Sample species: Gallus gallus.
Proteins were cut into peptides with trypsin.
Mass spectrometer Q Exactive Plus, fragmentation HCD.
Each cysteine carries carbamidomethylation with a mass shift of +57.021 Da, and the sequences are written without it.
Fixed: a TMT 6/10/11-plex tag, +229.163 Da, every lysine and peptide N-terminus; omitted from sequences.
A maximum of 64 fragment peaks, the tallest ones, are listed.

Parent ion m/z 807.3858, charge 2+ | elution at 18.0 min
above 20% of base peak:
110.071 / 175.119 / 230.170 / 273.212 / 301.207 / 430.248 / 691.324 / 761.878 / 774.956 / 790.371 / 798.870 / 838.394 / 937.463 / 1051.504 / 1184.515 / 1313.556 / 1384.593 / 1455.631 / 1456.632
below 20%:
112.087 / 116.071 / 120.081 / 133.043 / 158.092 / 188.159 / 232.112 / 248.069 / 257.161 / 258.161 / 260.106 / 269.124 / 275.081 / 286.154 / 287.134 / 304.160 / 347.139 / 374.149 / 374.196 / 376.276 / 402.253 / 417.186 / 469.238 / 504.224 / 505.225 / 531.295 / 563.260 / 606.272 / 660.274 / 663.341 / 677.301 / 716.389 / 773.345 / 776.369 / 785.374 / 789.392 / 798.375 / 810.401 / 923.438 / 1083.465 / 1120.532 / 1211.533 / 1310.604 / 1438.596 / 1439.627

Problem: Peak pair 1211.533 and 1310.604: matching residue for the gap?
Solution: Subtraction gives 99.071, which matches the residue mass of valine (V) (99.068).

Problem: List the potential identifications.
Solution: AETCFVNCVER
Conf.: 99%

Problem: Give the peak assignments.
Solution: 112.087 immonium R-NH3, 120.081 immonium F, 133.043 immonium C(cam), 158.092 y1-NH3, 175.119 y1, 230.170 cleaved tag, 232.112 internal-CV-CO, 260.106 internal-CV, 273.212 a1, 275.081 internal-NC, 287.134 y2-NH3, 301.207 b1, 304.160 y2, 374.149 internal-VNC, 402.253 a2, 430.248 b2, 531.295 b3, 563.260 y4, 660.274 y5-NH3, 677.301 y5, 691.324 b4, 776.369 y6, 798.375 prec-H2O++, 798.870 prec-NH3++, 810.401 a5, 838.394 b5, 923.438 y7, 937.463 b6, 1051.504 b7, 1083.465 y8, 1184.515 y9, 1211.533 b8, 1310.604 b9, 1313.556 y10

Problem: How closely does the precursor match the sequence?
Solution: The m/z calculates to 807.3843, so the error is +1.9 ppm.

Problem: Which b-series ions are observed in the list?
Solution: b1, b2, b3, b4, b5, b6, b7, b8 and b9.

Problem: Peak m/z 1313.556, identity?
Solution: m/z 1313.556 = y10; the last 10 residues (ETCFVNCVER), charge 1+.

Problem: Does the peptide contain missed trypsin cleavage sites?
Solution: None.